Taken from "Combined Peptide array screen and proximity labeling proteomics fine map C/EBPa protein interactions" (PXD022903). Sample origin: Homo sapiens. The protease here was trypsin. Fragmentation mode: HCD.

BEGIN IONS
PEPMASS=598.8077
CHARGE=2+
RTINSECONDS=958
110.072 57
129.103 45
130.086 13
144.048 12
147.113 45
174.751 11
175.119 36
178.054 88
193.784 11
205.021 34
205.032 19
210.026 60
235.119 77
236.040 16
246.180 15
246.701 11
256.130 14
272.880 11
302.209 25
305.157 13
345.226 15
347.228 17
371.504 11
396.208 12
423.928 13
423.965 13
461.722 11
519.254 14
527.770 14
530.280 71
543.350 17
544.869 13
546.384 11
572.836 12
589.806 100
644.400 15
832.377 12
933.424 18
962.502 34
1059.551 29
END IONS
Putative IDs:
- HPGC(+57.02)TTPVTVK [0.99]
Formula: C51H85N15O16S | Theoretical neutral mass: 1195.6019 Da | Share of listed intensity explained: 53% | Backbone bonds with an ion: 7 of 10 | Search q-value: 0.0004 | Protein match: Kinesin-like protein KIF20B (KIF20B, Q96Q89)
Peak identities:
Imm-H	110.072
y1-H2O	129.103
y1-NH3	130.086
y1	147.113
b2	235.119
y2	246.180
y3	347.228
y10²⁺	530.280
y5	543.350
precursor-H2O²⁺	589.806
y6	644.400
b8-H2O	832.377
b9-H2O	933.424
y9	962.502
y10	1059.551